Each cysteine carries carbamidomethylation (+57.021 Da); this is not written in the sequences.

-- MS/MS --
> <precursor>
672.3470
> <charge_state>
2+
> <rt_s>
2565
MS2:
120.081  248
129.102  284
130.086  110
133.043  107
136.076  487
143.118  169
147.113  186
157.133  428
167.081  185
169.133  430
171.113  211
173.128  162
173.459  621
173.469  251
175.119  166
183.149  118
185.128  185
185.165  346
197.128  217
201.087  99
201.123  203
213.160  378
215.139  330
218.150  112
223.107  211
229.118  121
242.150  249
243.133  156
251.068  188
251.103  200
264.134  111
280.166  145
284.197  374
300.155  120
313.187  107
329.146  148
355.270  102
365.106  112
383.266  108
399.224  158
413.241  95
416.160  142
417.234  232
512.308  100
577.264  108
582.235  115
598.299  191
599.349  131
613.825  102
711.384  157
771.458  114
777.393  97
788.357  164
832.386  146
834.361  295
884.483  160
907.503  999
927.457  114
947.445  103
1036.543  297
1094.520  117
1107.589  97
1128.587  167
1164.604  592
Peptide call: IVAVEPASCPSLT (0.99)
Modifications: only the fixed ones | Explained intensity: 19% | Backbone bonds with an ion: 6 of 12 | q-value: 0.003 | Precursor neutral mass: 1342.679 Da | Order not shown by the fragments: I1-V2, P6-S8, P10-T13
Interpreted peaks: 213.16 b2, 284.20 b3, 185.17 a2, 215.14 y2-H2O, 417.23 y4, 399.22 y4-H2O, 832.39 y8, 927.46 b9, 577.26 y5, 383.27 b4, 133.04 imm(C(cam)), 355.27 a4, 512.31 b5

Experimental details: The proteins underwent trypsin digestion. Tandem mass spectra were obtained on Orbitrap Fusion by means of HCD fragmentation.